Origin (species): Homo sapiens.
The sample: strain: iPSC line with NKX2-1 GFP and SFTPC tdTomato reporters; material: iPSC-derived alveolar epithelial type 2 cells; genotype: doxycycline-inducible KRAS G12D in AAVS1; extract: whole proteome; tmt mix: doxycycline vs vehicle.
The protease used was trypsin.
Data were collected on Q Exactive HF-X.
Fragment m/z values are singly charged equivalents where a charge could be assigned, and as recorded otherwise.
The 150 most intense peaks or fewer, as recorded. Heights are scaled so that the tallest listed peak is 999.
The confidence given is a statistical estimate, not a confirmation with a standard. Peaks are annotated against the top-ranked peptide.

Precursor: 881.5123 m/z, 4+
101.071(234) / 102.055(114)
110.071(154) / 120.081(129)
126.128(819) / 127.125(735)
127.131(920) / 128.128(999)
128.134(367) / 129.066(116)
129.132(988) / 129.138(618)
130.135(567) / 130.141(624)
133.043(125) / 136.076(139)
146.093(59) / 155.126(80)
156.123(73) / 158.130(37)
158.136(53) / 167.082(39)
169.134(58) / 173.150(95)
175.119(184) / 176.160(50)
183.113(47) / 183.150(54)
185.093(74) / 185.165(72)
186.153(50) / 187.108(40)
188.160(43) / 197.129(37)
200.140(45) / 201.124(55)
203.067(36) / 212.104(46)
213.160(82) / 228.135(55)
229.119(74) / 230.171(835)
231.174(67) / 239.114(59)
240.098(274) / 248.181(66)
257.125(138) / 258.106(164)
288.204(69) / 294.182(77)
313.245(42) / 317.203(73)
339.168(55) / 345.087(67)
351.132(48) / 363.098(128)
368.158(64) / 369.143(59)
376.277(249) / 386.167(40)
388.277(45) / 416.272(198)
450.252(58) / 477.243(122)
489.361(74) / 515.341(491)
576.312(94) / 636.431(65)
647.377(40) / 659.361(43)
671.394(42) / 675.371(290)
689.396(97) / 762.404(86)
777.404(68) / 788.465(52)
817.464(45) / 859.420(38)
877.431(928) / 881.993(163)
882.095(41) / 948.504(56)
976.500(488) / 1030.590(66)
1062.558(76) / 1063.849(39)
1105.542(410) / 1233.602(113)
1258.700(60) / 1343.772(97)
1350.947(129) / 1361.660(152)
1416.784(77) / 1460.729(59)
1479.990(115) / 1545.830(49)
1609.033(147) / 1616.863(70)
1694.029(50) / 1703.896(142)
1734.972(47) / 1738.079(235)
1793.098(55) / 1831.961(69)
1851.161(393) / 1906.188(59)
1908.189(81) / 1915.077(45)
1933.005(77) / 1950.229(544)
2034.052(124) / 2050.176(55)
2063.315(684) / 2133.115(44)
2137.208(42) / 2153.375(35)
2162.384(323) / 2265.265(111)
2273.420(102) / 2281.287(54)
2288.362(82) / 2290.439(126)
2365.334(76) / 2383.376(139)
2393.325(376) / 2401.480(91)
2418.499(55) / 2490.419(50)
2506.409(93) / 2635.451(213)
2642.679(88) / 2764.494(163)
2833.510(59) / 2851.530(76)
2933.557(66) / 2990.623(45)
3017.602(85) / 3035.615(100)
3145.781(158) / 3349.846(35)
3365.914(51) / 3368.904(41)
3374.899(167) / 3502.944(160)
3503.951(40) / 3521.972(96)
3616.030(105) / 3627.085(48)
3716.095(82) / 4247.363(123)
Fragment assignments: 101.071 [imm. Q], 102.055 [imm. E], 120.081 [imm. F], 126.128 [reporter ion], 127.125 [reporter ion], 127.131 [reporter ion], 128.128 [reporter ion], 128.134 [reporter ion], 129.132 [reporter ion], 129.138 [reporter ion], 130.135 [reporter ion], 130.141 [reporter ion], 133.043 [imm. C(cam)], 185.165 [internal VI-28], 200.140 [internal QV-28], 201.124 [internal VE-28], 203.067 [internal SD], 213.160 [internal VI], 228.135 [internal QV], 229.119 [internal VE], 230.171 [tag ion], 231.174 [tag ion isotope], 257.125 [internal QQ], 317.203 [b1], 345.087 [internal C(cam)SD-18], 363.098 [internal C(cam)SD], 368.158 [internal EQQ-18], 376.277 [y1], 386.167 [internal EQQ], 388.277 [a2], 416.272 [b2], 489.361 [y2], 515.341 [b3], 636.431 [y3], 647.377 [a4], 675.371 [b4], 762.404 [b5], 859.420 [b6-18], 877.431 [b6], 948.504 [a7], 976.500 [b7], 1105.542 [b8], 1233.602 [b9], 1350.947 [y5], 1361.660 [b10], 1460.729 [b11], 1479.990 [y6], 1609.033 [y7], 1738.079 [y8], 1851.161 [y9], 1950.229 [y10], 2063.315 [y11], 2162.384 [y12], 2273.420 [y13-17], 2290.439 [y13], 2401.480 [y14-17], 2418.499 [y14]
Sequence: (tmt)-SVVC(cam)SDVEQQVIVIEEEK(tmt)K(tmt)FLK(tmt)
Posterior probability: 99%
Formula: C147[13C]16H272N32[15N]4O46S
Calculated mass: 3522.0190 Da
Intensity explained: 67%
Cleavages seen: 20 of 21
Source protein: Probable ATP-dependent RNA helicase DDX46 (DDX46, Q7L014)
Location: 587-608
Measured neutral mass: 3522.020 Da